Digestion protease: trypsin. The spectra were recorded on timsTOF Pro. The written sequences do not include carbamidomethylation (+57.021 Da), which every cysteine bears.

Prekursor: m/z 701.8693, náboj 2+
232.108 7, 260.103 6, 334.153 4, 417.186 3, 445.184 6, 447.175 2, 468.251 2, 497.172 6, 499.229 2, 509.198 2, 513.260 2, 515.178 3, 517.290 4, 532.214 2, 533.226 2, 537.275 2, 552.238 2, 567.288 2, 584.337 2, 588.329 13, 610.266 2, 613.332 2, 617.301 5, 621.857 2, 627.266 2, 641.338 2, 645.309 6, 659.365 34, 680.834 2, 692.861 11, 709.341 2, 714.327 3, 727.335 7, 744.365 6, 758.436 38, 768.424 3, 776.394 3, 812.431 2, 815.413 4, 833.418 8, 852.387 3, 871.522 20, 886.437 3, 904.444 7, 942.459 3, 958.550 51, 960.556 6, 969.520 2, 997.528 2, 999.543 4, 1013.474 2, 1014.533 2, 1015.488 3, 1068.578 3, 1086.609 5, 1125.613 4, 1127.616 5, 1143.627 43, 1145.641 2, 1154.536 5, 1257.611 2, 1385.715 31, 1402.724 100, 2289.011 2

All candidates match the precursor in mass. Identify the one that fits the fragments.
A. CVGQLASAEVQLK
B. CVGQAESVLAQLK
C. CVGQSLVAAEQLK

C, namely CVGQSLVAAEQLK. A count of matched b and y ions gives 7 for A, 7 for B and 17 for C.

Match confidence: near certain, 99%
Ions assigned: parent = 1402.724, y9 = 958.550, y11 = 1143.627, y7 = 758.436, y6 = 659.365, y8 = 871.522, y5 = 588.329, parent-H2O 2+ = 692.861, a2 = 232.108, b7-NH3 = 727.335, b2 = 260.103, b7 = 744.365, b4 = 445.184, b6 = 645.309, a6 = 617.301, y10 = 1086.609, y11-H2O = 1125.613, y4 = 517.290, b8 = 815.413, b10 = 1015.488, b9 = 886.437, a4 = 417.186, y10-H2O = 1068.578, b5-NH3 = 515.178, y12 2+ = 621.857, y12-NH3 2+ = 613.332, b5 = 532.214